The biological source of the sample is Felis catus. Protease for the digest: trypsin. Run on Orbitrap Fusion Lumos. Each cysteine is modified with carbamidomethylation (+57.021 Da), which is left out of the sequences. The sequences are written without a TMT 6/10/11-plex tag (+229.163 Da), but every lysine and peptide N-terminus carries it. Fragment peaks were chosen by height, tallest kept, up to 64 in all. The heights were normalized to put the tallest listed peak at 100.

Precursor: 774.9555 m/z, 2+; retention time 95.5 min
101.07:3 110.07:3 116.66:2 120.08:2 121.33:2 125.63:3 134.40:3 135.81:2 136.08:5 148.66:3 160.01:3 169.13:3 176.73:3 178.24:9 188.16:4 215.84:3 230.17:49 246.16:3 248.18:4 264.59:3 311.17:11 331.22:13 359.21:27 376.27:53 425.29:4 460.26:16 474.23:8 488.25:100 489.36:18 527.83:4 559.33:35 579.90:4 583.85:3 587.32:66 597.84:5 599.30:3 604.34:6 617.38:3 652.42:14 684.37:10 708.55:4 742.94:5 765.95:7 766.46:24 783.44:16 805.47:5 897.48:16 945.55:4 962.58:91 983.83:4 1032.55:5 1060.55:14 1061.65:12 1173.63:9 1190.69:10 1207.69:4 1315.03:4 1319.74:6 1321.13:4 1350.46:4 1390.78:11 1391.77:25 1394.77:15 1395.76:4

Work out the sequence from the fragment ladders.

Neutral precursor mass: 1547.896 Da, from m/z 774.9555 at charge 2+.

y series, C-terminal end first, starting from the mass of water plus a proton (19.018):
y1 376.27: +357.25 = K(+229.16)
y2 489.36: +113.09 = L/I
y3 652.42: +163.06 = Y
y4 766.46: +114.04 = N
y6 962.58: +196.12 = a gap consistent with P + V
y7 1061.65: +99.07 = V
y8 1190.69: +129.04 = E
MH+ - last y ion: 358.21 = E with the terminal +229.16

Series: b; read from: N-terminus; start: a proton (1.007):
b1 359.21: +358.20 = E with the terminal +229.16
b2 488.25: +129.04 = E
b3 587.32: +99.07 = V
b4 684.37: +97.05 = P
b5 783.44: +99.07 = V
b6 897.48: +114.04 = N
b7 1060.55: +163.07 = Y
b8 1173.63: +113.08 = L/I
Interval from the last b ion to the full peptide (MH+ less H2O): 357.26 = K(+229.16)

EEVPVNYLK matches; calculated mass 1547.896 Da. The masses do not tell L from I, so that choice is not read from the ladders.

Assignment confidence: 99%
Assigned peaks: 488.25 [b2+]; 962.58 [y6+]; 587.32 [b3+]; 376.27 [y1+]; 230.17 [cleaved tag]; 559.33 [a3+]; 359.21 [b1+]; 766.46 [y4+]; 489.36 [y2+]; 897.48 [b6+]; 783.44 [b5+]; 460.26 [a2+]; 1060.55 [b7+]; 652.42 [y3+]; 331.22 [a1+]; 1061.65 [y7+]; 311.17 [int(PVN)]; 1190.69 [y8+]; 684.37 [b4+]; 1173.63 [b8+]; 474.23 [int(PVNY)]; 765.95 [precursor-H2O++]; 136.08 [immonium Y]; 1032.55 [a7+]; 945.55 [y6-NH3+]